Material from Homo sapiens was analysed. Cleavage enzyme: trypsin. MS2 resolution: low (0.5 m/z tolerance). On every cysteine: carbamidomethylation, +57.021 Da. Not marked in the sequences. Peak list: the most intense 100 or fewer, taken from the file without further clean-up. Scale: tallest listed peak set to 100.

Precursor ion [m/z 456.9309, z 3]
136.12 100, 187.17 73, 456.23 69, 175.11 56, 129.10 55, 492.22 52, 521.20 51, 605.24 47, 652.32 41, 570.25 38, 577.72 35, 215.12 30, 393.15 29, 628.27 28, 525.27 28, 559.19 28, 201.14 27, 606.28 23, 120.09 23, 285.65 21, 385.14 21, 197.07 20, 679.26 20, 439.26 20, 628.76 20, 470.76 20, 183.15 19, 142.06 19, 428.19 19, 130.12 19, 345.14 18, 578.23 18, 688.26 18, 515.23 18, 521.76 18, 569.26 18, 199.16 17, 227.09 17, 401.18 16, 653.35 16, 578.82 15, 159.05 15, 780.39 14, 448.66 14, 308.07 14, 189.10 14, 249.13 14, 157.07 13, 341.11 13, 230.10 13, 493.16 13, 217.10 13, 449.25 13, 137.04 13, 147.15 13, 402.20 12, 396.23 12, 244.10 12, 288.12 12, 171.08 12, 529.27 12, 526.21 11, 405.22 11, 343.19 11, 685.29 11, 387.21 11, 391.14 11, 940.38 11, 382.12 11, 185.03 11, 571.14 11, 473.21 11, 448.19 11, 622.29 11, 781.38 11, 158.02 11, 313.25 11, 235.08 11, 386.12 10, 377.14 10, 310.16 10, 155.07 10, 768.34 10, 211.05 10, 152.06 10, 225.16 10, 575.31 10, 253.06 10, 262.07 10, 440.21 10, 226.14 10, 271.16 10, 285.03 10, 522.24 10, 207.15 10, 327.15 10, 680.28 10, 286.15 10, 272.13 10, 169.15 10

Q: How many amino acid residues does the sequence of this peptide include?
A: 11 residues long.

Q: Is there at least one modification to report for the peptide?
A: None.

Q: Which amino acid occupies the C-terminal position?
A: Arginine [R].

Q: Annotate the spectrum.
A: 175.11 y1 +R; 387.21 y3 +LV; 515.23 y4 +Q; 652.32 y5 +H; 780.39 y6 +K; 940.38 y7 +C; 470.76 y7++; 521.20 y8++ +T; 577.72 y9++ +L; 215.12 b2 +LT; 492.22 b8++; 187.17 a2; 653.35 y5 isotope

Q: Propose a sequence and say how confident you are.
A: LTLTCKHQLVR
Conf.: 0.99
Close rivals: n/a